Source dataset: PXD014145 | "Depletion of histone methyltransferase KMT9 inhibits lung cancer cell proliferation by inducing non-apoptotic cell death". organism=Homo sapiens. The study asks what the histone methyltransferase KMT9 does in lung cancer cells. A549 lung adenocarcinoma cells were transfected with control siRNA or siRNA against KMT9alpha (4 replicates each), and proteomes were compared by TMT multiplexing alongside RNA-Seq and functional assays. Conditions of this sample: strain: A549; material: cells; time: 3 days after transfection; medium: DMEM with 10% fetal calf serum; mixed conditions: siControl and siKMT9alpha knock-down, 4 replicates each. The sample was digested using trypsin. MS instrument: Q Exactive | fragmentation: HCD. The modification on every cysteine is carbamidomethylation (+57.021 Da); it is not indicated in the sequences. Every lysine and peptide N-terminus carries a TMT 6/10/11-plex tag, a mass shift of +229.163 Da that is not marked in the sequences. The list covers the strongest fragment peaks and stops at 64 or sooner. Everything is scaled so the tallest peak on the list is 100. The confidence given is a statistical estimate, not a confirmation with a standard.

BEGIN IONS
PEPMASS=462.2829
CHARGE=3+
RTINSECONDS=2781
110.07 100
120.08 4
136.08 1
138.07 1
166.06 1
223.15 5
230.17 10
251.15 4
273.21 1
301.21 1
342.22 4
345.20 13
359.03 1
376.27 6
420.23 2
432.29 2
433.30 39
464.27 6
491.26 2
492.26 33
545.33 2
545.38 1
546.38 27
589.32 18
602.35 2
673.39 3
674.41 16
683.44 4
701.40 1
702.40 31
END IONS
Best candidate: DFPLHLGK
Reliability: 0.99
Not ruled out: none
PTMs: only the fixed ones; Chemical formula: C60[13C]8H107N13[15N]2O15; Calculated mass: 1383.8280 Da; Precursor error: -0.8 ppm; Explained intensity: 94%; Backbone bonds with an ion: 7 of 7; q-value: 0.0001; Source protein: Mediator of DNA damage checkpoint protein 1 (MDC1, Q14676); Position in protein: 46-53; Taxon: Homo sapiens; Precursor neutral mass: 1383.827 Da
Peak identities:
110.07,Imm-H
433.30,y2
492.26,b2
702.40,b4
546.38,y3
589.32,b3
674.41,a4
345.20,b1
230.17,intact tag
464.27,a2
376.27,y1
223.15,internal LH-CO
251.15,internal LH
683.44,y4
120.08,Imm-F
342.22,y4(2+)
420.23,b5(2+)